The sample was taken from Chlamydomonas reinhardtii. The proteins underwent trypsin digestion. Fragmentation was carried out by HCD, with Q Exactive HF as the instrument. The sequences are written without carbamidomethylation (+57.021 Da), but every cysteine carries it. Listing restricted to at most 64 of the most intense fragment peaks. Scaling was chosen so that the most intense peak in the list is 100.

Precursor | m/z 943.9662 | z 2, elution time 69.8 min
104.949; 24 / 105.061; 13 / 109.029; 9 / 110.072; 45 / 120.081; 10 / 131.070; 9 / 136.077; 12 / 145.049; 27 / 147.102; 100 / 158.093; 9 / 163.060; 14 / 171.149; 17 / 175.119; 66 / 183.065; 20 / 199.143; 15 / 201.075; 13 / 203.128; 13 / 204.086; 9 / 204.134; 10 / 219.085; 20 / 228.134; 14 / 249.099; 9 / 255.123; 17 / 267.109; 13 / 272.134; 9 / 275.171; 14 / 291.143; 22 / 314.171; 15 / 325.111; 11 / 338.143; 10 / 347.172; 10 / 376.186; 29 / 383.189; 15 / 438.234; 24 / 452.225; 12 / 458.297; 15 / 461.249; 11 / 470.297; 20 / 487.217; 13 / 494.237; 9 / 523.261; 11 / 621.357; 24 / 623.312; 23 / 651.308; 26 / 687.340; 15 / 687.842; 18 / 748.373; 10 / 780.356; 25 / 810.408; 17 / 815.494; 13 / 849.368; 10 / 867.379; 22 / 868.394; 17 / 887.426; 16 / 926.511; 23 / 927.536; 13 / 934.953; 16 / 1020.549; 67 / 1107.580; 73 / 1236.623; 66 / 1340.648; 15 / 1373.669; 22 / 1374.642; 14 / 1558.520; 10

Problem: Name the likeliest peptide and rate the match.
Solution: VVDEAHESPISSIAYNR
Match probability: 0.99
Other candidates: none found

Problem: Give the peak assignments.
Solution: 110.072 imm H, 136.077 imm Y, 158.093 y1-NH3, 171.149 a2, 175.119 y1, 199.143 b2, 249.099 int(HE-H2O), 267.109 int(HE), 272.134 y2-NH3, 314.171 b3, 338.143 int(EAH), 452.225 y3, 523.261 y4, 623.312 a6, 651.308 b6, 687.340 y12++, 687.842 y12++ M+1, 780.356 b7, 810.408 y7, 849.368 b8-H2O, 867.379 b8, 934.953 prec-H2O++, 1020.549 y9, 1107.580 y10, 1236.623 y11, 1373.669 y12

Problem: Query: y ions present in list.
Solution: y1, y3, y4, y7, y9, y10, y11 and y12.